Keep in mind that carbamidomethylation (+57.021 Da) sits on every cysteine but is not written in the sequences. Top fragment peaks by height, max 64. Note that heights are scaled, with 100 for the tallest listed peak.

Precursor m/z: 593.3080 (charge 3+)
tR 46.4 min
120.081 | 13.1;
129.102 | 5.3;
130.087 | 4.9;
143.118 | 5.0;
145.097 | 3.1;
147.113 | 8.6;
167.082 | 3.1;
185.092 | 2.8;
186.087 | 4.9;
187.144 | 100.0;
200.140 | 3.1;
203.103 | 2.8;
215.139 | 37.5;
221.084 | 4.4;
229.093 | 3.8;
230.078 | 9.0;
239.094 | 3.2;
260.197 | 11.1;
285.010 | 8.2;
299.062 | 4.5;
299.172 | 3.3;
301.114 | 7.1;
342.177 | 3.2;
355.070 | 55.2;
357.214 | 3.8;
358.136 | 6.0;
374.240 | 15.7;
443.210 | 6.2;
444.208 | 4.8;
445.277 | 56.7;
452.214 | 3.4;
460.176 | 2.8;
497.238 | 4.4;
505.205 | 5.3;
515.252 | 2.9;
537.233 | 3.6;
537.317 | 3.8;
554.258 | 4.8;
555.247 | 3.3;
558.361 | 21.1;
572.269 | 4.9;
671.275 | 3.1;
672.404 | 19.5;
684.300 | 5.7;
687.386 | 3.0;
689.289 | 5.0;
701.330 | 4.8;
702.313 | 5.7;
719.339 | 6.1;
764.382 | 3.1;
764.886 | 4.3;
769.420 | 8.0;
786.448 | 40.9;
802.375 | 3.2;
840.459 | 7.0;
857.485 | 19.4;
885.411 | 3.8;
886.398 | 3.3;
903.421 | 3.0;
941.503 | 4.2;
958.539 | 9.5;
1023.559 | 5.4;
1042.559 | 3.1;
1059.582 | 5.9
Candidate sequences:
1. TLNDAGFTTANNIANLK [99%]
PTMs: none
Molecular formula: C76H124N22O27
Calculated monoisotopic mass: 1776.9006 Da
Error: +0.9 ppm
Share of listed intensity explained: 76%
From protein: Cyclin-dependent kinase 2-interacting protein (CINP, Q9BW66)
Residues: 39-55
Organism: Homo sapiens
Fragment matches: 187.144 = a2; 445.277 = y4; 786.448 = y7; 215.139 = b2; 558.361 = y5; 672.404 = y6; 857.485 = y8; 374.240 = y3; 120.081 = immonium F; 260.197 = y2; 958.539 = y9; 230.078 = internal ND; 147.113 = y1; 769.420 = y7-NH3; 301.114 = internal NDA; 840.459 = y8-NH3; 719.339 = b7; 358.136 = internal NDAG; 1059.582 = y10; 702.313 = b7-NH3; 129.102 = y1-H2O; 186.087 = internal AN; 130.087 = y1-NH3; 572.269 = b6; 444.208 = b4; 554.258 = b6-H2O; 701.330 = b7-H2O; 497.238 = b5-H2O; 941.503 = y9-NH3; 229.093 = internal NN; 357.214 = y3-NH3; 555.247 = b6-NH3; 299.172 = internal NIA; 342.177 = internal NNI; 802.375 = b8-H2O; 1042.559 = y10-NH3; 903.421 = b9-H2O; 515.252 = b5; 203.103 = internal TT; 185.092 = internal TT-H2O

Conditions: Sample organism: Homo sapiens. Precursors were fragmented using HCD.